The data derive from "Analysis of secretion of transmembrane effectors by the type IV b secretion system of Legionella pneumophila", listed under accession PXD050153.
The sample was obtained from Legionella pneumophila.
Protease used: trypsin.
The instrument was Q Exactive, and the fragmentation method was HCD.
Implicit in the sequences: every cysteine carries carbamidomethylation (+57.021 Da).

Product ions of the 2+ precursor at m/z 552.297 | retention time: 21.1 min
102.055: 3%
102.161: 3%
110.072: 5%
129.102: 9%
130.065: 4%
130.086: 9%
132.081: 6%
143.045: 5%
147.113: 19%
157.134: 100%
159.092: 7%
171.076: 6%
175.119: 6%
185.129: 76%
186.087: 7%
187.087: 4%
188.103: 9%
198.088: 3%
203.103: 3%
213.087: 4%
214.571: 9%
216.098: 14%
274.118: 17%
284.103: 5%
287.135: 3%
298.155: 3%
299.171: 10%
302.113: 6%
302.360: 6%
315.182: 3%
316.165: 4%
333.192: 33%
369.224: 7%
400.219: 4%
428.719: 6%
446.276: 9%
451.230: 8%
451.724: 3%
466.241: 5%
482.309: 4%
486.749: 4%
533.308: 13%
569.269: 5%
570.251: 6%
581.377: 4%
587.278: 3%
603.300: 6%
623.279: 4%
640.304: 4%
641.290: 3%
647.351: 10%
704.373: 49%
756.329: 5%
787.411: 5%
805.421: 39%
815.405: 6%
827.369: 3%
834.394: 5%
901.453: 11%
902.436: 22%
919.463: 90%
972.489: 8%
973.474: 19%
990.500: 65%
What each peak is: 147.113 y1 +K; 333.192 y2 +W; 446.276 y3 +L; 533.308 y4 +S; 647.351 y5 +N; 704.373 y6 +G; 805.421 y7 +T; 919.463 y8 +N; 990.500 y9 +A; 185.129 b2 +IA; 299.171 b3 +N; 400.219 b4 +T; 129.102 y1-18; 130.086 y1-17; 315.182 y2-18; 316.165 y2-17; 787.411 y7-18; 901.453 y8-18; 902.436 y8-17; 451.230 y8-18^2+; 451.724 y8-17^2+; 972.489 y9-18; 973.474 y9-17; 486.749 y9-18^2+; 640.304 b7-18; 641.290 b7-17; 157.134 a2; 186.087 int AN; 188.103 int NT-28; 198.088 int NT-18; 216.098 int NT; 287.135 int ANT; 159.092 W immonium
Suggested sequence: IANTGNSLWK (almost certain)
PTMs: none
Molecular formula: C49H78N14O15
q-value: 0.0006
Protein: Membrane protein insertase YidC (yidC, Q5ZR81)
Protein positions: 193-202
Precursor neutral mass: 1102.579 Da
Stretches of unproven order: none